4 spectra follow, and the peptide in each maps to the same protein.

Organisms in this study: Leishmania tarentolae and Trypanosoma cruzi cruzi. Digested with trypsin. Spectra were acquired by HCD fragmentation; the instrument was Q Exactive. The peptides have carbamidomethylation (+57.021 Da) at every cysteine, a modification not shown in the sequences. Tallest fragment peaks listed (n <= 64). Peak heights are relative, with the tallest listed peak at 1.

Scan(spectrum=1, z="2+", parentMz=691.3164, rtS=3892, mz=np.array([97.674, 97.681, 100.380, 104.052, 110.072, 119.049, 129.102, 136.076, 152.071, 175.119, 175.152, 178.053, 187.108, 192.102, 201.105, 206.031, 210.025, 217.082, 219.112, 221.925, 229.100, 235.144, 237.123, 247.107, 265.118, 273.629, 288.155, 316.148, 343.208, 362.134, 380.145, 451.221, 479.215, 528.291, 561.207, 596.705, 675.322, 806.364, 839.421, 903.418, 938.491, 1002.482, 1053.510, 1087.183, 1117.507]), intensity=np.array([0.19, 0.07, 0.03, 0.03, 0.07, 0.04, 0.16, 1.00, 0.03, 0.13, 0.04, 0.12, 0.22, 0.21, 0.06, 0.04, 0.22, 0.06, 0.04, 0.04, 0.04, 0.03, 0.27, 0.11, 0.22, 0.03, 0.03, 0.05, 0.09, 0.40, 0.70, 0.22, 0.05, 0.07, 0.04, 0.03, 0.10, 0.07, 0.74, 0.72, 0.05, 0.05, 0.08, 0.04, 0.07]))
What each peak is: 136.076 immonium Y | 839.421 y8-CH4SO+ | 903.418 y8+ | 380.145 b3+ | 362.134 b3-H2O+ | 237.123 a2+ | 451.221 a4+ | 265.118 b2+ | 175.119 y1+ | 247.107 b2-H2O+ | 675.322 y6+ | 343.208 y3+ | 1053.510 y10-CH4SO+ | 528.291 y5+ | 1117.507 y10+ | 806.364 y7+ | 217.082 internal TD | 201.105 internal PM-CO | 1002.482 y9+ | 479.215 b4+ | 938.491 y9-CH4SO+ | 316.148 internal TDV | 229.100 internal PM | 104.052 immonium M
Best match: YTDVPMM[+15.9949]ANPAR, near certain, 98%

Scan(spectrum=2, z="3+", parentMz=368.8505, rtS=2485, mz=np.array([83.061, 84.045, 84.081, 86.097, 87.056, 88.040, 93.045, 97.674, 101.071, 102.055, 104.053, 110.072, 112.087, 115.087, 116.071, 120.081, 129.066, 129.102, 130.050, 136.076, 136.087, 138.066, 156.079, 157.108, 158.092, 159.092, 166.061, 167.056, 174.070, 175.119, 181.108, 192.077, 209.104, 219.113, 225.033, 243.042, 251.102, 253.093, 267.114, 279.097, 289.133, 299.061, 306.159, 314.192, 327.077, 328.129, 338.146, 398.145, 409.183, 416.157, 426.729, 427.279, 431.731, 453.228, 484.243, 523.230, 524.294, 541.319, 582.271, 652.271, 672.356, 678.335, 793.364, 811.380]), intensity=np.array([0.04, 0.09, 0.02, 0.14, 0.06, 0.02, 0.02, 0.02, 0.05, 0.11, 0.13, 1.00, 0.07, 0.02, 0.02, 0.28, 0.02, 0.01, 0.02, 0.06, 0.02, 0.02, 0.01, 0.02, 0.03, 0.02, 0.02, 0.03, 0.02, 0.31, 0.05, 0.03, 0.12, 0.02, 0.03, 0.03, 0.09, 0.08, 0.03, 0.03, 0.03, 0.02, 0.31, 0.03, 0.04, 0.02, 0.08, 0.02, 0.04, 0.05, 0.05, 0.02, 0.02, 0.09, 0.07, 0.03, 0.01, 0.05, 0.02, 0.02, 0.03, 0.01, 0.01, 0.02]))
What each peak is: 110.072 immonium H | 175.119 y1+ | 86.097 immonium L/I | 104.053 immonium M | 251.102 internal DY-CO | 253.093 b2+ | 484.243 y7++ | 112.087 immonium R-NH3 | 136.076 immonium Y | 87.056 immonium N | 416.157 b3+ | 426.729 y6++ | 541.319 y4-NH3+ | 279.097 internal DY | 158.092 y1-NH3+ | 672.356 y5-NH3+ | 314.192 y2-NH3+ | 88.040 immonium D | 398.145 b3-H2O+ | 427.279 y3-NH3+ | 157.108 y1-H2O+
Best match: HDYMNIRR, near certain, 99%
Likely interfering peptide: AHEANEFMR, 3+, precursor 368.83. Ions: 209.104 b2+ | 306.159 y2+ | 338.146 b3+ | 409.183 b4+ | 453.228 y3+ | 523.230 b5+ | 582.271 y4+ | 652.271 b6+

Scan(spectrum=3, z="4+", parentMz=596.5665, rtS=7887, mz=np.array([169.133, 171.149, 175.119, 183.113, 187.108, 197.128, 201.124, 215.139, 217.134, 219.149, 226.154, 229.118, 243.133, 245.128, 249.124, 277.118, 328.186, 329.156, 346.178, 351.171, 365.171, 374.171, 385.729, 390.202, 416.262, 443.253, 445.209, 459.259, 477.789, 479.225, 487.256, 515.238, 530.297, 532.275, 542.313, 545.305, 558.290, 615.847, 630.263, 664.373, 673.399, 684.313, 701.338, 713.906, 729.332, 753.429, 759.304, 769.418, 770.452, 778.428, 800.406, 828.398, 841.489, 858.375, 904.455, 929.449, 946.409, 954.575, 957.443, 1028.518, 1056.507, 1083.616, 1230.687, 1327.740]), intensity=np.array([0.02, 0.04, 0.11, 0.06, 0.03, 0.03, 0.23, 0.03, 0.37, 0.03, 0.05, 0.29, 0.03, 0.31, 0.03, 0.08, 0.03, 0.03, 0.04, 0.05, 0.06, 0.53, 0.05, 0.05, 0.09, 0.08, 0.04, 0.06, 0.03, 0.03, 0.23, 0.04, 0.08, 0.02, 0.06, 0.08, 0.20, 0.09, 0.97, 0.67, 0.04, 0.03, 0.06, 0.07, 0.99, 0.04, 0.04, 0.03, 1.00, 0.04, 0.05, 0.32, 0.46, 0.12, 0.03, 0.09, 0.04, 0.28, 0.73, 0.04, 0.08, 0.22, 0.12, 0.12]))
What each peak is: 770.452 y6+ | 729.332 b6+ | 630.263 b5+ | 957.443 b8+ | 664.373 y11++ | 374.171 internal PFE | 841.489 y7+ | 217.134 internal PF-CO | 828.398 b7+ | 245.128 internal PF | 229.118 internal VE | 954.575 y8+ | 487.256 internal PFEL | 201.124 internal VE-CO | 1083.616 y9+ | 558.290 internal PFELA | 1327.740 y11+ | 1230.687 y10+ | 175.119 y1+ | 416.262 y3+ | 929.449 a8+ | 615.847 y10++ | 443.253 y11+++ | 1056.507 b9+ | 277.118 internal FE | 545.305 y4+ | 713.906 y12++ | 701.338 a6+ | 542.313 y9++ | 365.171 b6++ | 390.202 internal FEL | 800.406 a7+ | 385.729 y6++ | 226.154 internal PK | 673.399 y5+ | 753.429 y6-NH3+ | 778.428 y13++ | 1028.518 a9+ | 515.238 b4+ | 328.186 internal VVE | 243.133 internal EL | 477.789 y8++ | 197.128 internal VP | 769.418 y13-H2O++ | 215.139 internal EL-CO | 329.156 b3+ | 479.225 b8++ | 249.124 internal FE-CO | 169.133 internal VP-CO
Best match: GRDWDVVEVPFELAPKELQR, near certain, 99%

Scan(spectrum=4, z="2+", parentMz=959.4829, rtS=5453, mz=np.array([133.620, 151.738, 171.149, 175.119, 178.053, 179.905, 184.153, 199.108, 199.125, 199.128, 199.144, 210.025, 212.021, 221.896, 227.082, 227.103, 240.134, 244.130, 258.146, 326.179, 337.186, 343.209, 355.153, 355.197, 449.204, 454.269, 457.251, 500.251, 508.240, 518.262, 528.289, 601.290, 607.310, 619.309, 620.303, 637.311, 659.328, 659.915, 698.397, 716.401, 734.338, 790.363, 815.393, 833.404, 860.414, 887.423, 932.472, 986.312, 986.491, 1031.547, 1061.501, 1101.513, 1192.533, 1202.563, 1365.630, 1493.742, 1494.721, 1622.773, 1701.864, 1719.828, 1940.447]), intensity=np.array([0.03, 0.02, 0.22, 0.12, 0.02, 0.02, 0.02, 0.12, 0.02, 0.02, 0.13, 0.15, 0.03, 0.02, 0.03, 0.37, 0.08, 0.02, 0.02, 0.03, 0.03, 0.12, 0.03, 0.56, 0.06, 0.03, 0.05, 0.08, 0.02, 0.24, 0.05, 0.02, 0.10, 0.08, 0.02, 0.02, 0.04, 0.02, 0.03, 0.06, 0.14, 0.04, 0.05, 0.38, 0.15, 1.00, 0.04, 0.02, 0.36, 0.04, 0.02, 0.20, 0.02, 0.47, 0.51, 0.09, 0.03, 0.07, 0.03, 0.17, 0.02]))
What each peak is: 887.423 y8+ | 355.197 internal PEK | 1365.630 y12+ | 1202.563 y11+ | 227.103 internal PE | 986.491 y9+ | 518.262 internal PEKY | 171.149 a2+ | 1101.513 y10+ | 1719.828 y15+ | 860.414 y15++ | 734.338 internal PEKYTD | 199.144 b2+ | 199.108 internal PE-CO | 343.209 y3+ | 175.119 y1+ | 1493.742 y13+ | 240.134 internal EK-H2O | 619.309 internal PEKYT | 1622.773 y14+ | 716.401 b6+ | 457.251 y4+ | 528.289 y5+ | 932.472 b8+ | 1031.547 b9+ | 790.363 y7+ | 659.328 y6+ | 326.179 y3-NH3+ | 337.186 internal PEK-H2O | 454.269 internal VPEK | 698.397 b6-H2O+ | 508.240 internal KYTD | 258.146 internal EK
Best match: VVPEKYTDVPMMANPAR, near certain, 99%

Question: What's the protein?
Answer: Uncharacterized protein (LtaPh_1015100, A0A640KAA9, Leishmania tarentolae).

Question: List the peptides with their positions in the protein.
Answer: GRDWDVVEVPFELAPKELQR (161-180), VVPEKYTDVPMMANPAR (181-197), YTDVPMMANPAR (186-197), HDYMNIRR (198-205).

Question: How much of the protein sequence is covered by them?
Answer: covered=45; length=245 residues; coverage=18%